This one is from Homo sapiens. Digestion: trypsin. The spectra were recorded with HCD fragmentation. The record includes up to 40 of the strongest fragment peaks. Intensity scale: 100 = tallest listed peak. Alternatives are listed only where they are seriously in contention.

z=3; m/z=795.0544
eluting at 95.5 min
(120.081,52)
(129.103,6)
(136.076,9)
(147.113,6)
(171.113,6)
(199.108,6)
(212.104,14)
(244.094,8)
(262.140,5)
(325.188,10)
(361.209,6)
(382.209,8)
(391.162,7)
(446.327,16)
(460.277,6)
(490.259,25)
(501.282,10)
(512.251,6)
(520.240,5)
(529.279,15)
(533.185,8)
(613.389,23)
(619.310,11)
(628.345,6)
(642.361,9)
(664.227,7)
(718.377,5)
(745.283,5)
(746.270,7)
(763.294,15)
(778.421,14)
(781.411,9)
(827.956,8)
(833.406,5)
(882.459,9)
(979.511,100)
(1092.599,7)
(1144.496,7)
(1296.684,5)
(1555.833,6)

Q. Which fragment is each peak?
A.
- 147.113: y1
- 262.140: y2
- 361.209: y3
- 460.277: y4
- 781.411: y7
- 882.459: y8
- 979.511: y9
- 490.259: y9^2
- 1092.599: y10
- 1296.684: y12
- 533.185: b5
- 664.227: b6
- 763.294: b7
- 1144.496: b11
- 129.103: y1-H2O
- 745.283: b7-H2O
- 746.270: b7-NH3
- 171.113: int LG
- 199.108: int PT
- 212.104: int PN
- 244.094: int NE
- 325.188: int PNL
- 382.209: int PNLG
- 520.240: int PTSSF
- 529.279: int PNLGF
- 619.310: int PTSSFV
- 642.361: int PNLGFI
- 120.081: Imm-F

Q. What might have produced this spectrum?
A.
#1 DSSNEMVPNLGFIPTSSFVVDK, probability 0.99